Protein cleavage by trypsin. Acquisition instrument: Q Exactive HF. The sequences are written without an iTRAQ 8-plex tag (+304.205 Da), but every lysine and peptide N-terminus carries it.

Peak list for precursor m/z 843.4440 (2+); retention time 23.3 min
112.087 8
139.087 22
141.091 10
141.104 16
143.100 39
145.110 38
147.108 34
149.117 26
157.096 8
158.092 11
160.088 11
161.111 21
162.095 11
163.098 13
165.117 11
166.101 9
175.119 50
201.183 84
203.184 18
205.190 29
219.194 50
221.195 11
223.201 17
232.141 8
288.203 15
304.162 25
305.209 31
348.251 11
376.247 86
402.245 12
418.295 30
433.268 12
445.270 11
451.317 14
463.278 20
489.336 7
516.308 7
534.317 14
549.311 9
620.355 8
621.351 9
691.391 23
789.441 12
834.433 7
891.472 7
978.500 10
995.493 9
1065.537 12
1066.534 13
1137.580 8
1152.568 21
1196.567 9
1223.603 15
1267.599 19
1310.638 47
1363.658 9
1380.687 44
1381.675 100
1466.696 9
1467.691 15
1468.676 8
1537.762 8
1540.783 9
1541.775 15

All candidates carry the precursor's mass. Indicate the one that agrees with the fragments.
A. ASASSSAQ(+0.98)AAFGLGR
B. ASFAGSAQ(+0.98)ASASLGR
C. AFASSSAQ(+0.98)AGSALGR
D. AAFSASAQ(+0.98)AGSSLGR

Answer: A, ASASSSAQ(+0.98)AAFGLGR.

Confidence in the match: confident, 98%
Ions assigned:
mz,ion
112.09,Imm-R-NH3
158.09,y1-NH3
175.12,y1
232.14,y2
348.25,a1
376.25,b1
402.25,y4
445.27,b2-H2O
463.28,b2
516.31,b3-H2O
534.32,b3
549.31,y5
620.36,y6
621.35,b4
691.39,y7
834.43,parent-H2O^2
891.47,y9
978.50,y10
995.49,b8
1065.54,y11
1066.53,b9
1137.58,b10
1152.57,y12
1223.60,y13
1267.60,b11-NH3
1310.64,y14